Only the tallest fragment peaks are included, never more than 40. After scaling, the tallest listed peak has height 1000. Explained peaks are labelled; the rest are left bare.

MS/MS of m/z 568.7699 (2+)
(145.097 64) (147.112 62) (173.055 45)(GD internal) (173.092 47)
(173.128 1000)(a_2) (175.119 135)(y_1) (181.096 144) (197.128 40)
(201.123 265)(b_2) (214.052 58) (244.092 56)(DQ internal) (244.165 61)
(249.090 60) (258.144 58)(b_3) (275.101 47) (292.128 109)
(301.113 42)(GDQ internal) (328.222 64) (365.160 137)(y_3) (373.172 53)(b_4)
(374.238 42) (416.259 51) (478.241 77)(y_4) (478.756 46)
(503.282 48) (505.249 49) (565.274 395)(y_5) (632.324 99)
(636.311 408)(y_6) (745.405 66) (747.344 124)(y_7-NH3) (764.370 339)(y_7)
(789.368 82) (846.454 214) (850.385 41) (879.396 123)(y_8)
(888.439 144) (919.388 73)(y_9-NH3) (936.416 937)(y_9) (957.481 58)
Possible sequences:
1. SLGDQASISCR (0.99)
Modifications: none
Molecular formula: C44H77N15O18S
Explained intensity: 72%
Backbone bonds with an ion: 8 of 10
Observed mass: 1135.525 Da
Termini: one end was not made by the enzyme
Order taken from the database: S1-L2, S9-C10

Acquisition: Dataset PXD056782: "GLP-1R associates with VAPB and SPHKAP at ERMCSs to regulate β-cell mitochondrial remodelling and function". The biological material was derived from Rattus norvegicus. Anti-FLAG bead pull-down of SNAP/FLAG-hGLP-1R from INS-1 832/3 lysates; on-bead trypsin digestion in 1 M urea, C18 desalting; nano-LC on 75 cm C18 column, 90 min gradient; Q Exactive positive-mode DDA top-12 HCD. Proteins were digested with trypsin. Fragmentation by HCD; spectra measured on Q Exactive.